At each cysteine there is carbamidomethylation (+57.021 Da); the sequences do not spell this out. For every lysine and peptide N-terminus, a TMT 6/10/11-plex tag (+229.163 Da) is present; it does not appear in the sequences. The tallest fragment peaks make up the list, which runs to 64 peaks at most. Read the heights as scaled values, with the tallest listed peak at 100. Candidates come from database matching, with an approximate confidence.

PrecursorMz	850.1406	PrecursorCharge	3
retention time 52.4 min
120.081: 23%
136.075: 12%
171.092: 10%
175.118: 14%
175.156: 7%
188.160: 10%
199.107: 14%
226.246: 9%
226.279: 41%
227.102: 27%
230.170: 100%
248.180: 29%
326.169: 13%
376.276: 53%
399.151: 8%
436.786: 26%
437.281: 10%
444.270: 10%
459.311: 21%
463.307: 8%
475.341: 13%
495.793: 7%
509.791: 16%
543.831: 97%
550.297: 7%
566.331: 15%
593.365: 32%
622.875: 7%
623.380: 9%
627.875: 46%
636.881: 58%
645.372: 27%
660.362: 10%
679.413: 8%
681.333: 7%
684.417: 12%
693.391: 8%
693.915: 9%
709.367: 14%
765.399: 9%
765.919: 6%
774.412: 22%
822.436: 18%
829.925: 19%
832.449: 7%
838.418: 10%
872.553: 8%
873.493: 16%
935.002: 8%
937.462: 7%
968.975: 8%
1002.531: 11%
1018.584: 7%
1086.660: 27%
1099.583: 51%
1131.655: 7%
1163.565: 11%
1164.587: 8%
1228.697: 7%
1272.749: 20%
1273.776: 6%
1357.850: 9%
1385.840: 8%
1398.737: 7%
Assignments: 376.28 (y1); 709.37 (y4); 838.42 (y5); 1163.57 (y8); 872.55 (b4); 436.79 (b4^2); 1086.66 (b6); 543.83 (b6^2); 593.37 (b7^2); 1272.75 (b8); 636.88 (b8^2); 1385.84 (b9); 459.31 (y2-CH4SO); 645.37 (y4-CH4SO); 1002.53 (y7-CH4SO); 1099.58 (y8-CH4SO); 829.93 (y13-H2O^2); 627.88 (b8-H2O^2); 684.42 (b9-H2O^2); 1357.85 (a9); 326.17 (internal PEV); 230.17 (intact tag)
Best candidate: LKGDVDVSLPEVEGEM(+15.99)K
Probability correct: 99%
Share of listed intensity explained: 58%
Cleavages seen: 8 of 16
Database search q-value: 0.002
From protein: Neuroblast differentiation-associated protein AHNAK (AHNAK, Q09666)
Position in protein: 1337-1353
Organism: Homo sapiens
Order not shown by the fragments: L1-D4, V5-D6, P10-V12, G14-M16

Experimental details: Material from Homo sapiens was analysed. Sample conditions: strain: SaOS-2; material: osteosarcoma cells; tmt mix: MST4 overexpression and empty vector control, three replicates each. Peptides were produced with trypsin as the protease. Run on Orbitrap Fusion, fragmented with HCD.